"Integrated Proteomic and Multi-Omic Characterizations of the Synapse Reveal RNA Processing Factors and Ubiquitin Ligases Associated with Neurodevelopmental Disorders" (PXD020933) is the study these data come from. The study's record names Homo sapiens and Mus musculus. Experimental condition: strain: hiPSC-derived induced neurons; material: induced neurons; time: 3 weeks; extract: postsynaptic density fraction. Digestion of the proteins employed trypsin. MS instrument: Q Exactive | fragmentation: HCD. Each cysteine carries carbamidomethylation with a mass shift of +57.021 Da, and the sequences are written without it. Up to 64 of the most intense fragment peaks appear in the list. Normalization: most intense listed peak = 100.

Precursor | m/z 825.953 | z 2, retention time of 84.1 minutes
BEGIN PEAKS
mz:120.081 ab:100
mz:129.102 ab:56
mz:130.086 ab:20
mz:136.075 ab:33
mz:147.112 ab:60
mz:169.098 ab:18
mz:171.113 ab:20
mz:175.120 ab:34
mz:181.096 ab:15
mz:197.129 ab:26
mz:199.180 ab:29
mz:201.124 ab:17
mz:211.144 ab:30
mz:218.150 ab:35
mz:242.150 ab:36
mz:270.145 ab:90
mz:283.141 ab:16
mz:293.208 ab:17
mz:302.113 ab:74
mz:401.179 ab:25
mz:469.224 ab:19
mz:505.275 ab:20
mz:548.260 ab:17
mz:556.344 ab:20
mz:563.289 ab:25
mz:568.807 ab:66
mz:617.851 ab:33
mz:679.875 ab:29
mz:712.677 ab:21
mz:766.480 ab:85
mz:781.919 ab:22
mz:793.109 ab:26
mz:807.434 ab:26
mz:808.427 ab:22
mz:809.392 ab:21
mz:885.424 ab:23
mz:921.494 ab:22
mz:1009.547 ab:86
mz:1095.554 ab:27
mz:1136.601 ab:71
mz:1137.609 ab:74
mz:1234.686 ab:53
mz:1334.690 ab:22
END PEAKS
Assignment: [Formyl]-AGIFPSHFPLPAAVAK (25%)
Measured neutral mass: 1649.891 Da
Fragment matches: {"120.08": "immonium F", "270.15": "b3", "766.48": "y8", "147.11": "y1", "129.10": "y1-H2O", "1234.69": "y12", "242.15": "a3", "218.15": "y2", "617.85": "y12++", "1095.55": "b10", "885.42": "b8", "1334.69": "b13", "556.34": "y6", "130.09": "y1-NH3", "201.12": "y2-NH3"}